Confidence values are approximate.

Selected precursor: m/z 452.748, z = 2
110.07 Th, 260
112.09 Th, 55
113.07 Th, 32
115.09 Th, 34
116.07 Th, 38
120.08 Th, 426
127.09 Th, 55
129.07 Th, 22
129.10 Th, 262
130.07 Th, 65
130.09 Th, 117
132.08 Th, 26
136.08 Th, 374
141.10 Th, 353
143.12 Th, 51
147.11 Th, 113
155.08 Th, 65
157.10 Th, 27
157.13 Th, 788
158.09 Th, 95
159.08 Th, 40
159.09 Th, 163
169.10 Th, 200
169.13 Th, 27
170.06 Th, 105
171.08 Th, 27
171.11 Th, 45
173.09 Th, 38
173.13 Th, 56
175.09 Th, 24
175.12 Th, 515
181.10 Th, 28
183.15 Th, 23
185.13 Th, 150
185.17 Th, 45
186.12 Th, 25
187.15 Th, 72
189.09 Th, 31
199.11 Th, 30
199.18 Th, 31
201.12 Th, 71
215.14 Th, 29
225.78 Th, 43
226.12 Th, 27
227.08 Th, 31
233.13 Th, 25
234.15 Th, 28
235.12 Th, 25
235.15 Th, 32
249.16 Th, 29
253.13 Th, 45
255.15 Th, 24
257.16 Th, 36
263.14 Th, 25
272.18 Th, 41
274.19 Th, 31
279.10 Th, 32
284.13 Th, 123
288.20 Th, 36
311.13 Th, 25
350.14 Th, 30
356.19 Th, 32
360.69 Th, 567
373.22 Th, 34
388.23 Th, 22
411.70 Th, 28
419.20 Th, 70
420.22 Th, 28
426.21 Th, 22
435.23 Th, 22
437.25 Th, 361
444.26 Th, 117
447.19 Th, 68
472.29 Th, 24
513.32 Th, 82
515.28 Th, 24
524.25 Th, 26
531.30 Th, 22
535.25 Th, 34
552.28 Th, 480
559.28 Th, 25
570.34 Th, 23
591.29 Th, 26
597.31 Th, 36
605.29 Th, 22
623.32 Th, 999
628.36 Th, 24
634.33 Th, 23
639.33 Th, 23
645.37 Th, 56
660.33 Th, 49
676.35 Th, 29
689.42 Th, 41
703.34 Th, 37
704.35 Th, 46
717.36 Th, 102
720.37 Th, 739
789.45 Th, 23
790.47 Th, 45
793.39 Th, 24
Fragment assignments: {"112.09": "immonium R-NH3", "136.08": "immonium Y", "141.10": "int. PA-CO", "157.13": "a2", "158.09": "y1-NH3", "169.10": "int. PA", "175.12": "y1", "185.13": "b2", "257.16": "y2-NH3", "274.19": "y2", "279.10": "int. DY", "284.13": "int. PAD", "350.14": "int. ADY", "360.69": "y6^2", "437.25": "y3", "447.19": "int. PADY", "535.25": "y4-NH3", "552.28": "y4", "623.32": "y5", "703.34": "y6-NH3", "720.37": "y6"}
ID: AIPADYVR
Estimated probability: 0.99
Elemental formula: C41H65N11O12
Matched intensity: 60%
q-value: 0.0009
Neutral mass: 903.481 Da

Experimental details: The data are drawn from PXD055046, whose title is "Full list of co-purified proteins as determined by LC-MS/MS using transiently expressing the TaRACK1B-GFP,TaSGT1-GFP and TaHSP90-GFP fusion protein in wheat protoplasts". The biological source of the sample is Triticum aestivum. GFP-tagged wheat proteins TaRACK1B, TaSGT1 and TaHSP90 were transiently expressed in wheat protoplasts and immunoprecipitated to identify their co-purifying interacting proteins by LC-MS/MS. Each run holds the pull-down of one bait protein. Experimental condition: material: protoplasts; genotype: transient expression of TaSGT1-GFP; treatment: bait TaSGT1-GFP; time: 16 h after transfection; extract: immunoprecipitation eluate. Digestion of the proteins employed trypsin. Spectra were acquired by HCD fragmentation.